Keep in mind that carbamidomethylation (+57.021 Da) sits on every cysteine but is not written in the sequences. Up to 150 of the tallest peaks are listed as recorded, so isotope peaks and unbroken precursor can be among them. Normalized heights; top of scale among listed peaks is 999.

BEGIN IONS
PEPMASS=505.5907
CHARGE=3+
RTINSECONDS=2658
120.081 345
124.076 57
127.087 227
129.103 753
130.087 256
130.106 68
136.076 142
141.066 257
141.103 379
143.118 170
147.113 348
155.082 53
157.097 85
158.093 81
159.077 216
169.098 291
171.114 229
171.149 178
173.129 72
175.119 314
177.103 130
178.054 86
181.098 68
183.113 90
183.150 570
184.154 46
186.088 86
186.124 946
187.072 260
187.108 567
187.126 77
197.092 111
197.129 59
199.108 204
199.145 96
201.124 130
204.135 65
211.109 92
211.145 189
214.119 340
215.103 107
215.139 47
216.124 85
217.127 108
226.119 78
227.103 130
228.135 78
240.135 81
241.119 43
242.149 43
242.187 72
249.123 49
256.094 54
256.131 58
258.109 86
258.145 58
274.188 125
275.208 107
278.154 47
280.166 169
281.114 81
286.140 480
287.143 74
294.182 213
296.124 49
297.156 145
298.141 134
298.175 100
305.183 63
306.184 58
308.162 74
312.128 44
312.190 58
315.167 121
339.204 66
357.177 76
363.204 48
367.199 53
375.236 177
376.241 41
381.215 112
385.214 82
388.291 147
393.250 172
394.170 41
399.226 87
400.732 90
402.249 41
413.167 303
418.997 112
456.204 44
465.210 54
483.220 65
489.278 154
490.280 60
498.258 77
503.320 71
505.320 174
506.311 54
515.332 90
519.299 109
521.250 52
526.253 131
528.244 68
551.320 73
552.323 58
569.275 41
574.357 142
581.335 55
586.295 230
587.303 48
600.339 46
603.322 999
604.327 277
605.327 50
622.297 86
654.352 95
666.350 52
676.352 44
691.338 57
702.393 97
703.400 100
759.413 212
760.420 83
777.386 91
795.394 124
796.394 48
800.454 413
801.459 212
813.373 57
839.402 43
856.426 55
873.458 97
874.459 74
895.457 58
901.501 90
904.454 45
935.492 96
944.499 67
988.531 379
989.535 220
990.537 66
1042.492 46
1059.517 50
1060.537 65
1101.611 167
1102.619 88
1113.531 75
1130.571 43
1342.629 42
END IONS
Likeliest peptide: ADVVADANGVNNTVR - secure, 99%
Modifications: none; Elemental formula: C61H103N21O24; Precursor error: +1.2 ppm; Intensity explained: 25%; Bond coverage: 12 of 14; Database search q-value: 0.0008; Order taken from the database: A1-D2, V4-A5
Labelled peaks:
* 603.322 = y5+
* 286.140 = b3+
* 175.119 = y1+
* 604.327 = y5+ isotope
* 187.072 = b2+
* 586.295 = y5-NH3+
* 159.077 = a2+
* 759.413 = y7+
* 375.236 = y3+
* 489.278 = y4+
* 297.156 = NTV-H2O internal
* 274.188 = y2+
* 315.167 = NTV internal
* 873.458 = y8+
* 702.393 = y6+
* 258.109 = ADA internal
* 760.420 = y7+ isotope
* 158.093 = y1-NH3+
* 357.177 = VADA internal
* 1113.531 = y11-NH3+
* 874.459 = y8+ isotope
* 287.143 = b3+ isotope
* 944.499 = y9+
* 490.280 = y4+ isotope
* 258.145 = a3+
* 813.373 = b9+
* 856.426 = y8-NH3+
* 367.199 = b4-H2O+
* 605.327 = y5+ 2nd isotope
* 1059.517 = y10+
* 587.303 = y5-NH3+ isotope
* 1042.492 = y10-NH3+
* 376.241 = y3+ isotope

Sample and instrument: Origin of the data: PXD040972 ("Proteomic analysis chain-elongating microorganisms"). Cell pellets lysed by bead beating in TEAB/NaDOC/B-PER, TCA precipitation, reduction, alkylation, trypsin digestion, HLB SPE; nanoLC C18 (EASY-nLC 1200) with Q Exactive Plus Orbitrap, DDA top 10, label-free quantification. Sample conditions: organism: Clostridium kluyveri-dominated enrichment culture; material: cell pellet; medium: mineral medium. Digest: trypsin. The experiment used HCD for fragmentation.